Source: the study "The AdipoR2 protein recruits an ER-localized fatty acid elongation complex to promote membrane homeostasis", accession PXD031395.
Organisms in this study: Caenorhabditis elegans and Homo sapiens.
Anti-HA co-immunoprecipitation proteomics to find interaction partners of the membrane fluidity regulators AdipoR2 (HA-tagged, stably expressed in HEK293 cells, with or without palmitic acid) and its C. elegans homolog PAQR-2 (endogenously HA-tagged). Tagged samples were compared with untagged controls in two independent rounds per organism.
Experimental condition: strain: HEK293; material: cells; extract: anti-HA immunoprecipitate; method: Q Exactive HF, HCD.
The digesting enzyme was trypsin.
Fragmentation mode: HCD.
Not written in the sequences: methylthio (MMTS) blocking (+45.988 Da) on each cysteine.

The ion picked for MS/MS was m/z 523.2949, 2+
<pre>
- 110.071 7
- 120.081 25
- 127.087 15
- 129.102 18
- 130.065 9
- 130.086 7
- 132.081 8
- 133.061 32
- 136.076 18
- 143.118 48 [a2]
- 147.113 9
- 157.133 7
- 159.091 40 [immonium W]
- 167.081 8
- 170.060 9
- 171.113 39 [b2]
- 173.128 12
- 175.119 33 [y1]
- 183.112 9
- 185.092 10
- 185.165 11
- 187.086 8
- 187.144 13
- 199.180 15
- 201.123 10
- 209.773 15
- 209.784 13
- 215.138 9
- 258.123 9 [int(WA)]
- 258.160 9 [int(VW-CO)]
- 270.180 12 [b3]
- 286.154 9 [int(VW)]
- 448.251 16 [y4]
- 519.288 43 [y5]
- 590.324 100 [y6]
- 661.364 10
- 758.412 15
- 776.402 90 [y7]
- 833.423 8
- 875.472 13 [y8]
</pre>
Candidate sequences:
* GLVWAATTAR (99%)
Elemental formula: C47H76N14O13
Error: +3.5 ppm
Intensity explained: 58%
Backbone bonds with an ion: 6 of 9
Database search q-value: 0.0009
Measured neutral mass: 1044.575 Da
Residues the ladder does not order: G1-L2, T7-A9